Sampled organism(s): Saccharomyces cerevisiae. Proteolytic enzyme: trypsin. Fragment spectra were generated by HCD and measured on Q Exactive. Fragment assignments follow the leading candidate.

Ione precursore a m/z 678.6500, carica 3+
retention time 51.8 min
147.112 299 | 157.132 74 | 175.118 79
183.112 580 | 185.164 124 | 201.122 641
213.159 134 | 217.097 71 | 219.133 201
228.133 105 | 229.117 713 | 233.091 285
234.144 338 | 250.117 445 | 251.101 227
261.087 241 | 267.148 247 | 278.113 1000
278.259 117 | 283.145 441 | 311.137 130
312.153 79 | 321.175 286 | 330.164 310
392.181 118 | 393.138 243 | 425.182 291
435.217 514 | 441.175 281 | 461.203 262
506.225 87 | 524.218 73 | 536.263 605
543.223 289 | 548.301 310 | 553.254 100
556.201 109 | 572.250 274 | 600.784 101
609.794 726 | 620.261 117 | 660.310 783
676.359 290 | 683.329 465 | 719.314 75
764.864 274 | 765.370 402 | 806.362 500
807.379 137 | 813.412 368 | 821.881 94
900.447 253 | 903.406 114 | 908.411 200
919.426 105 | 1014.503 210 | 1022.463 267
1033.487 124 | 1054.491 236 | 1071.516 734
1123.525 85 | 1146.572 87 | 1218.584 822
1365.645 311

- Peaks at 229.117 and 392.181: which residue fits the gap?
  The match is tyrosine (Y): gap 163.064, residue mass 163.063.

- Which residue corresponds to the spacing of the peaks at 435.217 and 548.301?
  Gap 113.084: leucine or isoleucine (L/I), residue mass 113.084.

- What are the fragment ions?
  y1 +K 147.112, y2 +S 234.144, y3 +S 321.175, y4 +N 435.217, y5 +I 548.301, y6 +Q 676.359, y7 +H 813.412, y8 +S 900.447, y9 +N 1014.503, y10 +G 1071.516, y10(2+) 536.263, y11 +F 1218.584, y11(2+) 609.794, y12 +F 1365.645, y12(2+) 683.329, y13(2+) +Y 764.864, y14(2+) +N 821.881, y15(2+) +Y 903.406, b2 +LD 229.117, b3 +Y 392.181, b4 +N 506.225, y10-NH3 1054.491, y11-H2O(2+) 600.784, a2 201.122, int IN 228.133, int YN-CO 250.117, int YN 278.113, int YF-CO 283.145, int YF 311.137, int DYN 393.138, int NYF 425.182, int YNY 441.175, int DYNY 556.201, int NYFF 572.250, y13(2+) M+1 765.370

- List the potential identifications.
  LDYNYFFGNSHQINSSK
Confidence: 0.99